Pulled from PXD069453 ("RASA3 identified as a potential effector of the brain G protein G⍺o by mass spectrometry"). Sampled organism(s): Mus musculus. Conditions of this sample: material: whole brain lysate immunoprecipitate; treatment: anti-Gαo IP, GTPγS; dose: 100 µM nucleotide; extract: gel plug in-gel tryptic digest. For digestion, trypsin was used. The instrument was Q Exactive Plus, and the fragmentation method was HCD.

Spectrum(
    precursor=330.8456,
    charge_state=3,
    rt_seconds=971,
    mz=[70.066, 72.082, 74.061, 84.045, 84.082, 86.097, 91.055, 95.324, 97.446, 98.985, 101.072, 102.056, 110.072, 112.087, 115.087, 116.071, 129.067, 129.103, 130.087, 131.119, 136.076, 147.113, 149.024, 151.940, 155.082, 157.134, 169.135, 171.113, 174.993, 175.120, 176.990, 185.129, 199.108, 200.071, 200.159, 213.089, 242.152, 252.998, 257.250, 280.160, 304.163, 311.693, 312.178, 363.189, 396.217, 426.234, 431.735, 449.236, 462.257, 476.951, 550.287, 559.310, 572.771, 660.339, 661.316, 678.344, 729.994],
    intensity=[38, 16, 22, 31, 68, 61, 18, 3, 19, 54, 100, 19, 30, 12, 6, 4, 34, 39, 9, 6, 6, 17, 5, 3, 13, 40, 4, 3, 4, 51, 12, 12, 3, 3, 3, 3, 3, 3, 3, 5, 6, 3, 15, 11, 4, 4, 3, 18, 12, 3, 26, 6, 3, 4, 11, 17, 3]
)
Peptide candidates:
- GAALQTHHR, probability 99%
Formula: C41H67N17O12
Monoisotopic mass: 989.5155 Da
Precursor error: -0.5 ppm
Backbone bonds with an ion: 7 of 8
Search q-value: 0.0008
From protein: Cyclin-dependent kinase-like 5 (Cdkl5, Q3UTQ8)
Position in protein: 332-340
Precursor neutral mass: 989.515 Da
Explained peaks:
* 74.061 = immonium T
* 84.045 = immonium Q-NH3
* 86.097 = immonium L/I
* 101.072 = a2
* 110.072 = immonium H
* 112.087 = immonium R-NH3
* 129.067 = b2
* 157.134 = internal AL-CO
* 175.120 = y1
* 185.129 = internal AL
* 242.152 = internal LQ
* 312.178 = y2
* 396.217 = y6++
* 431.735 = y7++
* 449.236 = y3
* 550.287 = y4
* 660.339 = y5-H2O
* 661.316 = y5-NH3
* 678.344 = y5